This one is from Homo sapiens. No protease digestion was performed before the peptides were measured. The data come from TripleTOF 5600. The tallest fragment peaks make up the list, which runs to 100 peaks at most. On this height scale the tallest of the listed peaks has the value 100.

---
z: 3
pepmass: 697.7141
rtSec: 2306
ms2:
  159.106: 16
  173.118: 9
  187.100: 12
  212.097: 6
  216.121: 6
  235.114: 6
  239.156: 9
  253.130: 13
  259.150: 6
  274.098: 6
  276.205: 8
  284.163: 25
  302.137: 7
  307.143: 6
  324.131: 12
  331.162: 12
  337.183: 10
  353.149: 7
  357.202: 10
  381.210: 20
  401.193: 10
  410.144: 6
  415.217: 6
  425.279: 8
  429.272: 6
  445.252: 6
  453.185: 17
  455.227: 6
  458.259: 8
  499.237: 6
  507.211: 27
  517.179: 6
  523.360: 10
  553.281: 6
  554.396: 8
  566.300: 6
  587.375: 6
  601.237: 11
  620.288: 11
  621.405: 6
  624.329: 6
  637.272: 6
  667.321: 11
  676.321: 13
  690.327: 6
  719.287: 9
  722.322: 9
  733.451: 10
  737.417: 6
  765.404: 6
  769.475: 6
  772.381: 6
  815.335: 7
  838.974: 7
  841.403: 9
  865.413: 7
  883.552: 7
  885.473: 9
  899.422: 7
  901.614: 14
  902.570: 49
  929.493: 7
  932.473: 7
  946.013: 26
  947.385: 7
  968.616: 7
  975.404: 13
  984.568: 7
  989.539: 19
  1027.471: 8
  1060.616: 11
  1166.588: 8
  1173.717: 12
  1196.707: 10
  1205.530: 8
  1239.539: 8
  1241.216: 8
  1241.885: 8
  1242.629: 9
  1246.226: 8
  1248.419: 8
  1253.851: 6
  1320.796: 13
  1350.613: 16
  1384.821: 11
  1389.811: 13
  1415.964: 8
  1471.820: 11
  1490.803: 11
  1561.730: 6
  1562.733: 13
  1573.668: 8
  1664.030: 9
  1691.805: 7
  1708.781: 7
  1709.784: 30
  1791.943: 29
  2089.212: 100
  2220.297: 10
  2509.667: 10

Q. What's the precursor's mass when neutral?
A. The calculation (m/z − 1.00728) × 3 returns 2090.120 Da.

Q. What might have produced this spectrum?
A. ISVDSVTSEIKLAKLPDFE
Probability correct: 0.99

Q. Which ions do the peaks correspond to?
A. y3 = 410.144 | b4 = 415.217 | y8-NH3(2+) = 458.259 | y4 = 507.211 | y5 = 620.288 | y13-NH3(2+) = 737.417 | y15(2+) = 838.974 | y8 = 932.473 | y17(2+) = 946.013 | y18(2+) = 989.539 | y9 = 1060.616 | y10 = 1173.717 | y12 = 1389.811 | b14 = 1471.820 | y13 = 1490.803 | y16 = 1791.943

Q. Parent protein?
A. Desmoglein-2 (DSG2, Q14126), residues 438 to 456.

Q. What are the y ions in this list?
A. y3, y4, y5, y8, y9, y10, y12, y13, y15, y16, y17 and y18.

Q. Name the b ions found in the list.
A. b4 and b14.

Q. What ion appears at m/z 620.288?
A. Identity of m/z 620.288: y5 - the last 5 residues (LPDFE), charge 1+.